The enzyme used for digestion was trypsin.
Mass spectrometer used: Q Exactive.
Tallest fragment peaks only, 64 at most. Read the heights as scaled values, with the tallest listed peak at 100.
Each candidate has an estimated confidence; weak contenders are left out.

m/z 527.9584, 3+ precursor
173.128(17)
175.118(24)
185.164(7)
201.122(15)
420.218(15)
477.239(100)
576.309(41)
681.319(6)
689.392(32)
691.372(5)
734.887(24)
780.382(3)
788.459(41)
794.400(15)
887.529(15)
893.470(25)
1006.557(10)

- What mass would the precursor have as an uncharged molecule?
  Subtract 1.00728 from the m/z and multiply the result by 3: 1580.853 Da.

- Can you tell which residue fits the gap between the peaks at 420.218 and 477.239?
  The interval measures 57.021 and matches glycine (G), residue mass 57.021.

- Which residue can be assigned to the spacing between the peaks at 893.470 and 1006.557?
  The peaks are 113.087 apart, matching leucine or isoleucine (L/I) with residue mass 113.084.

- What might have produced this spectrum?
  LSEIDHVVLVGGSTR
Certainty: 99%
Other contenders: none found

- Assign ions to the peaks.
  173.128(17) a2
175.118(24) y1
185.164(7) n/a
201.122(15) b2
420.218(15) y4
477.239(100) y5
576.309(41) y6
681.319(6) n/a
689.392(32) y7
691.372(5) y13^2+
734.887(24) y14^2+
780.382(3) n/a
788.459(41) y8
794.400(15) b7
887.529(15) y9
893.470(25) b8
1006.557(10) b9